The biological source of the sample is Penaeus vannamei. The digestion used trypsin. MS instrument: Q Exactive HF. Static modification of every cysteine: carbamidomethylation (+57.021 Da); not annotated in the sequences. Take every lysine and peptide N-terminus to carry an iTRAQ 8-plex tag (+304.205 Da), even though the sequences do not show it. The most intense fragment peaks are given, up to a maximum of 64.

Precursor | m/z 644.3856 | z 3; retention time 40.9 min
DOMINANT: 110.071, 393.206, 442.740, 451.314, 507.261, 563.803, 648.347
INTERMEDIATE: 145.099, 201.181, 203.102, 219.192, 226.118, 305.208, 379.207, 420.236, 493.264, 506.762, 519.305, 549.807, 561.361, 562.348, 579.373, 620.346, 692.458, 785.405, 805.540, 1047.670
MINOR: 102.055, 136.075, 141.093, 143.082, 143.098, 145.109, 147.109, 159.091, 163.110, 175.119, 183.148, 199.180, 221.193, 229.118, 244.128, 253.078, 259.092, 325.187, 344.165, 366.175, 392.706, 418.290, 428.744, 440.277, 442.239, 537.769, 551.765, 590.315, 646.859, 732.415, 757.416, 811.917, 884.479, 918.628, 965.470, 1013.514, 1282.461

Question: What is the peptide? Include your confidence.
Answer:
1. DVEHVEILIQK [99%]

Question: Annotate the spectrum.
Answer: imm. E at 102.055, imm. H at 110.071, int VE at 229.118, int VEH at 366.175, b4 2+ at 393.206, b1 at 420.236, b5 2+ at 442.740, y1 at 451.314, b6 2+ at 507.261, b2 at 519.305, y2-H2O at 561.361, y2-NH3 at 562.348, b7 2+ at 563.803, y2 at 579.373, b8 2+ at 620.346, b3 at 648.347, y3 at 692.458, b4 at 785.405, y4 at 805.540, b5 at 884.479, y5 at 918.628, b6 at 1013.514, y6 at 1047.670

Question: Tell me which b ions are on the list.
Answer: b1, b2, b3, b4, b5, b6, b7 and b8.

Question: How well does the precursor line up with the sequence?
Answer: Compared with the calculated m/z (644.3856), the error amounts to 0.0 ppm.